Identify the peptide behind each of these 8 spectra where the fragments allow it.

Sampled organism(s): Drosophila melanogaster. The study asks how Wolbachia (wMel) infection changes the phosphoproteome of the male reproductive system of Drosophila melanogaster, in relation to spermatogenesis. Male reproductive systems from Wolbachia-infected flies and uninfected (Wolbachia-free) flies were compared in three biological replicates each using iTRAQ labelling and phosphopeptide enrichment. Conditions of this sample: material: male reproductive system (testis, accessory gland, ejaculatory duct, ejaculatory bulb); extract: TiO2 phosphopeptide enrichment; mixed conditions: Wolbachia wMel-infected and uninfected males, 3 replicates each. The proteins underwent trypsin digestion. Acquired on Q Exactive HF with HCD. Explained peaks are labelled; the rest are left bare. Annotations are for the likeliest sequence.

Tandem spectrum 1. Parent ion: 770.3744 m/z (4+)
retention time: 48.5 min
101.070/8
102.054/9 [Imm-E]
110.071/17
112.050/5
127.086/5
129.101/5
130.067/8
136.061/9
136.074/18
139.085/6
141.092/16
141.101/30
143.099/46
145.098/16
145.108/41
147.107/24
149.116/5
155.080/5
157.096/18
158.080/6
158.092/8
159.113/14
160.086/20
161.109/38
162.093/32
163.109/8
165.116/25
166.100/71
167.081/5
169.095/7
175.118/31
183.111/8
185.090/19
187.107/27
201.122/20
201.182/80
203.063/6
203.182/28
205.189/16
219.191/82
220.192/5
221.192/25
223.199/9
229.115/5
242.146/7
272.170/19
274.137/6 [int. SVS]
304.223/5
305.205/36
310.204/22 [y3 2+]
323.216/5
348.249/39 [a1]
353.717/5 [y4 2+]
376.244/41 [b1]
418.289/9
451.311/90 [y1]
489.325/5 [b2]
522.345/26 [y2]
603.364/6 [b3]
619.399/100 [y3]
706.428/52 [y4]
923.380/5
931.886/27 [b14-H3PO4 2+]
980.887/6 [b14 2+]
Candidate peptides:
#1 (itraq8)-ALNERDDNES(ph)SDDDILSVSPAK(itraq8): weak, 45%
#2 (itraq8)-ALNERDDNESS(ph)DDDILSVSPAK(itraq8): weak, 40%
Observed mass: 3077.468 Da

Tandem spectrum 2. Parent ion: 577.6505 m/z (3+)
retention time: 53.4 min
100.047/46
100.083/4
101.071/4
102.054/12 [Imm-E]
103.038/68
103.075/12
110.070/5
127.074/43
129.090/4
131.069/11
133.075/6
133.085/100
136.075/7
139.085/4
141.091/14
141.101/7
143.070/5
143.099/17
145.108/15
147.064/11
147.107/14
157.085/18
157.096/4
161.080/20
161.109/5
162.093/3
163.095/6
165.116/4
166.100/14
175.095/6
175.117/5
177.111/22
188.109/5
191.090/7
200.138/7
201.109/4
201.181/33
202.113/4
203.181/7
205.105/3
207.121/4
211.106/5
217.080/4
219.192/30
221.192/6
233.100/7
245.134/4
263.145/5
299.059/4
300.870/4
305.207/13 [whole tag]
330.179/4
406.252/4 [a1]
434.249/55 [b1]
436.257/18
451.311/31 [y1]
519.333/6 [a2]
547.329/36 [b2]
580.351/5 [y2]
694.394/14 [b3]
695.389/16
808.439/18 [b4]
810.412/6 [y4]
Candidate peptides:
#1 (itraq8)-ELFNLDDEK(itraq8): very strong, 99%
Matched intensity: 22%
Bond coverage: 7 of 8
Observed mass: 1729.930 Da

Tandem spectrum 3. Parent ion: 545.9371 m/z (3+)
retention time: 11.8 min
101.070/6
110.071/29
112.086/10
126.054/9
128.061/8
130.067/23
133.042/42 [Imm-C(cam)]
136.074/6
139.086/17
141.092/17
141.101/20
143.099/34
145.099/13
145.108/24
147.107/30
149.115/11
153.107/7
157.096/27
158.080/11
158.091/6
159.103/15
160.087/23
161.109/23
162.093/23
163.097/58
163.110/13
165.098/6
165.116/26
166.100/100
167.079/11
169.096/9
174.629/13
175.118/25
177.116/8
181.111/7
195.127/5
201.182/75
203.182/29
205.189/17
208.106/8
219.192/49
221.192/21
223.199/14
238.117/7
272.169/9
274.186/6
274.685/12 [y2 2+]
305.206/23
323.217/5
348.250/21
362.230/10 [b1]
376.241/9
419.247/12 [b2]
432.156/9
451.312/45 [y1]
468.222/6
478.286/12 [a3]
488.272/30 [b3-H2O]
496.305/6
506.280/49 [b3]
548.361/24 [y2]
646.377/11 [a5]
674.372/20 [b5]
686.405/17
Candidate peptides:
#1 (itraq8)-GGSPAC(cam)SS(ph)PK(itraq8): moderate, 75%
#2 (itraq8)-GGSPAC(cam)S(ph)SPK(itraq8): very weak, 25%
Observed mass: 1634.789 Da

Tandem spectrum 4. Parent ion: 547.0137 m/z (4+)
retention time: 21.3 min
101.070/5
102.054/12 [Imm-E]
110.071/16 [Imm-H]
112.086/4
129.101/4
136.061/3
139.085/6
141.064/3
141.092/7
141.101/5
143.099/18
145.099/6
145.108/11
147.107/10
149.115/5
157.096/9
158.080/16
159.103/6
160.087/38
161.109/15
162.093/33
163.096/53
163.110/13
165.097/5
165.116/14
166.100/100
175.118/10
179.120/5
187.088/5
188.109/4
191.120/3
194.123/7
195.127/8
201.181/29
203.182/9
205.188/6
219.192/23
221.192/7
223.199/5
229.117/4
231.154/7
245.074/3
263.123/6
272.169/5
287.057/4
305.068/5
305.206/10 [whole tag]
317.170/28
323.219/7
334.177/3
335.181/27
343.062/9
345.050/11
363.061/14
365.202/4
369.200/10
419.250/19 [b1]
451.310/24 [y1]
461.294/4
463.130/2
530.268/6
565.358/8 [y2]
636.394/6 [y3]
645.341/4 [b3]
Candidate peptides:
#1 (itraq8)-NPEHAAS(ph)DDEVANK(itraq8): strong, 90%
Matched intensity: 13%
Bond coverage: 5 of 13
Observed mass: 2184.026 Da

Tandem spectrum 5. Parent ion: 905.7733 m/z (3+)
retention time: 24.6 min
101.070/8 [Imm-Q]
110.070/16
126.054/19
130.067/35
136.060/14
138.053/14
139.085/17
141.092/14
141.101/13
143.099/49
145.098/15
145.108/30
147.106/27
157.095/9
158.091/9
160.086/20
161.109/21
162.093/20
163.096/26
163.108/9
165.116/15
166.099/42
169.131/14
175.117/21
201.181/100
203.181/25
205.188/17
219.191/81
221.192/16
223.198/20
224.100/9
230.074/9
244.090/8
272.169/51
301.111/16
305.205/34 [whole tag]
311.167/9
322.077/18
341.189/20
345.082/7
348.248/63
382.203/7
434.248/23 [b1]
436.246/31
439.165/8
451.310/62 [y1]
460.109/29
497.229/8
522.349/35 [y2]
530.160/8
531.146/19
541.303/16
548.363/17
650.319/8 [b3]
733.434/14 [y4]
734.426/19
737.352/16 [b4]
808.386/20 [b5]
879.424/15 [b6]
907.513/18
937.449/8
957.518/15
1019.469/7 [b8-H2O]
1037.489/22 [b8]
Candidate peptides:
#1 (itraq8)-ESESAAGTPVNADQPGS(ph)PNAK(itraq8): strong, 85%
#2 (itraq8)-ESESAAGT(ph)PVNADQPGSPNAK(itraq8): very weak, 5%
Matched intensity: 19%
Bond coverage: 9 of 20
Observed mass: 2714.298 Da

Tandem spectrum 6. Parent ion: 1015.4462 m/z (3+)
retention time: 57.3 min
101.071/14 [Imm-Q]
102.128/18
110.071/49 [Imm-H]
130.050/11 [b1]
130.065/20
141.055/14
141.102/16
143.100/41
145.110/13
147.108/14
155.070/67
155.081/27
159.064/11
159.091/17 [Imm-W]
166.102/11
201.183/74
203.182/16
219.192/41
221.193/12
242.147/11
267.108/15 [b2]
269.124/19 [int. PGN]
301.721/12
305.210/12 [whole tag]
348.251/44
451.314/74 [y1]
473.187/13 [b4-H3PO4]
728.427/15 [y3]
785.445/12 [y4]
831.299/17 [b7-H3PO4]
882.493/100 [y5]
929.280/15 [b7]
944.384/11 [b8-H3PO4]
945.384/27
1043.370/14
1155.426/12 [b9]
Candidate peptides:
#1 (ac)-SHHS(ph)DDQLLQAGSDSFWEPGNYK(itraq8): strong, 85%
Matched intensity: 45%
Bond coverage: 8 of 22
Observed mass: 3043.317 Da

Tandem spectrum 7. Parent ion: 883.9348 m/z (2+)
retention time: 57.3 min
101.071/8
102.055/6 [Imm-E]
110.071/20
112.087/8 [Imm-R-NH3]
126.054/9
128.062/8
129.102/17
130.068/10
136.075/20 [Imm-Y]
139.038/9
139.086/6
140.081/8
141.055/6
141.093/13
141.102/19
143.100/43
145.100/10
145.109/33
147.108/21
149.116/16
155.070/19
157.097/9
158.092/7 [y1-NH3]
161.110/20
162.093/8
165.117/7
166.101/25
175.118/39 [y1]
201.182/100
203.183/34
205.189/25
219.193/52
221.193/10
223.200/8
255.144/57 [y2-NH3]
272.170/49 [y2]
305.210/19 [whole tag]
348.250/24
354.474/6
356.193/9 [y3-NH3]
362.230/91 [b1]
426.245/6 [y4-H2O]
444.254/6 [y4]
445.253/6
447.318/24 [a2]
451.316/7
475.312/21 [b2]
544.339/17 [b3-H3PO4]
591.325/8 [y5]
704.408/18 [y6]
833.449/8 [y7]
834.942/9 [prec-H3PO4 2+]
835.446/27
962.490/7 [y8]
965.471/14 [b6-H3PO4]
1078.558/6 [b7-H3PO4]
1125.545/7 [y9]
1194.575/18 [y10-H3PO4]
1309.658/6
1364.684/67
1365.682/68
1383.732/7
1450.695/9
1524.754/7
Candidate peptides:
#1 (itraq8)-GIS(ph)YEEIFATPR: very strong, 99%
Matched intensity: 37%
Bond coverage: 10 of 11
Observed mass: 1765.855 Da

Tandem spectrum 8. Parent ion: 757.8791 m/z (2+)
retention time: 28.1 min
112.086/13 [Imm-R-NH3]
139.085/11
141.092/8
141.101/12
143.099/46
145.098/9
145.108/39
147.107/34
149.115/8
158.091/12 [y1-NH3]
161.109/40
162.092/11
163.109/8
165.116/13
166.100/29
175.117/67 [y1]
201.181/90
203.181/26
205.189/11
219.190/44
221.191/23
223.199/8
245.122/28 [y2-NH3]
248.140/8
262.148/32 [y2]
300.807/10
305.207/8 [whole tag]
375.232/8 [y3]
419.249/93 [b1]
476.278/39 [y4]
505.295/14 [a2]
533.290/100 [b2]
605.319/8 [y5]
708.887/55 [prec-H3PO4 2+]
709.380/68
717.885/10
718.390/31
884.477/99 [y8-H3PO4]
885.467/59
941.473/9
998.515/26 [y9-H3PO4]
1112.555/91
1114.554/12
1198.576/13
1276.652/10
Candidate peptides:
#1 (itraq8)-NNPS(ph)LETISR: very strong, 99%
Matched intensity: 43%
Bond coverage: 7 of 9
Observed mass: 1513.744 Da